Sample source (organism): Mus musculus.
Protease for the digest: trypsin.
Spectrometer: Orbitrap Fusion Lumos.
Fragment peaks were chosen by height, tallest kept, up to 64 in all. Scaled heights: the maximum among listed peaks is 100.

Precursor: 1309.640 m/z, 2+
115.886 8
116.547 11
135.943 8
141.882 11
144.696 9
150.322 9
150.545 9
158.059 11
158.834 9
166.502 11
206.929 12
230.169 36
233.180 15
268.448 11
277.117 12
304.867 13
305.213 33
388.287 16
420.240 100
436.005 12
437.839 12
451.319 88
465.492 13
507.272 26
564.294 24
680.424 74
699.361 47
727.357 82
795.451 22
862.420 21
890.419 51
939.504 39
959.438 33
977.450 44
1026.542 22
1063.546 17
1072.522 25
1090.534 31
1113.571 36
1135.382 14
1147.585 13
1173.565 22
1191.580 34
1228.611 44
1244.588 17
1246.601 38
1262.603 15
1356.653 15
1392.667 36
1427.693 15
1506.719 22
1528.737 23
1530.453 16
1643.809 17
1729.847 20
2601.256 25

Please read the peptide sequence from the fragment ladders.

With m/z 1309.640 and charge 2+, the precursor has a neutral mass of 2617.265 Da.

We read the y series from the C-terminus, starting from water plus a proton (19.018):
y1 451.319: +432.301 = K(+304.21)
y3 680.424: +229.105 = a gap consistent with Q + T
y4 795.451: +115.027 = D
y6 939.504: +144.053 = a gap consistent with G + S
y7 1026.542: +87.038 = S
y8 1113.571: +87.029 = S
y10 1356.653: +243.082 = a gap consistent with D + Q, or E + N, or G + W
y11 1427.693: +71.040 = A
y12 1528.737: +101.044 = T
Delta (MH+ - last y): 1089.54 = an unassigned stretch

b series, read from the N-terminus, starting from a proton (1.007):
b1 420.240: +419.233 = D with the terminal +304.21
b2 507.272: +87.032 = S
b3 564.294: +57.022 = G
b4 727.357: +163.063 = Y
b5 890.419: +163.062 = Y
b6 977.450: +87.031 = S
b7 1090.534: +113.084 = L/I
b8 1191.580: +101.046 = T

These steps get as far as [TMTpro]-DSGYYSLTA[gap 243.082]SS[gap 144.053]D[gap 229.105]K[TMTpro], leaving the gaps open. L is written for L/I.

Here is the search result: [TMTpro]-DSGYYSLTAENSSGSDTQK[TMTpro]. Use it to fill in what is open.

The gap of 243.082 is EN, calculated 243.086.
The gap of 144.053 is GS, calculated 144.053.
The gap of 229.105 is TQ, calculated 229.106.
Total: 2617.264 Da calculated, 2617.265 Da from the precursor.

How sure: 99%
Peaks accounted for: 420.240 (b1), 451.319 (y1), 727.357 (b4), 680.424 (y3), 890.419 (b5), 699.361 (a4), 977.450 (b6), 939.504 (y6), 1113.571 (y8), 1191.580 (b8), 959.438 (b6-H2O), 305.213 (cleaved tag), 1090.534 (b7), 507.272 (b2), 1072.522 (b7-H2O), 564.294 (b3), 1528.737 (y12), 795.451 (y4), 1026.542 (y7), 1173.565 (b8-H2O), 862.420 (a5), 1356.653 (y10), 1427.693 (y11)